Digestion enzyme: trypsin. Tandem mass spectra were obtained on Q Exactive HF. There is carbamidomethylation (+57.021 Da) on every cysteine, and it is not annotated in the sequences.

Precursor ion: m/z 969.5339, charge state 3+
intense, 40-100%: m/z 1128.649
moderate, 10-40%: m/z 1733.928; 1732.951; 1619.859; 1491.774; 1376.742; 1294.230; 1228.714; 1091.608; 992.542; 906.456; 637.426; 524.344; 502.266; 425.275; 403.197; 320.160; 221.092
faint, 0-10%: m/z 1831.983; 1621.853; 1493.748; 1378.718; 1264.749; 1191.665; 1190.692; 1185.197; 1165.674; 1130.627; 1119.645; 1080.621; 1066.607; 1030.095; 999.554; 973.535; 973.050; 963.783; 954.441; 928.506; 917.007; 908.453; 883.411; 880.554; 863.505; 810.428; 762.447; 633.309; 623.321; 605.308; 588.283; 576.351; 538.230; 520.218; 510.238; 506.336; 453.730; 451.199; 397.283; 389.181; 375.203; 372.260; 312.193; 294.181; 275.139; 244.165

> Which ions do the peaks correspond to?
244.165 y2, 372.260 y3, 576.351 y5, 762.447 y7, 863.505 y8, 992.542 y9, 1091.608 y10, 1190.692 y11, 1376.742 y13, 1491.774 y14, 1619.859 y15, 810.428 y15(2+), 1732.951 y16, 1831.983 y17, 973.050 y18(2+), 1128.649 y21(2+), 1185.197 y22(2+), 1228.714 y23(2+), 1294.230 y24(2+), 221.092 b2, 320.160 b3, 451.199 b4, 538.230 b5, 1119.645 y21-18(2+), 520.218 b5-18, 633.309 b6-18, 510.238 a5, 294.181 int. IPT-18, 312.193 int. IPT, 425.275 int. IPTL, 524.344 int. PTLLV, 637.426 int. PTLLVL

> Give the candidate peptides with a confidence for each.
YGVMSIPTLLVLKDGEVVETSVGFKPK (confidence 99%)

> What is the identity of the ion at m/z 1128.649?
You are looking at y21(2+) at m/z 1128.649, which corresponds to the last 21 residues (PTLLVLKDGEVVETSVGFKPK), charge 2+.

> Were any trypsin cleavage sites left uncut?
The peptide has 1, after K13.

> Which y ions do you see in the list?
y2, y3, y5, y7, y8, y9, y10, y11, y13, y14, y15, y16, y17, y18, y21, y22, y23 and y24.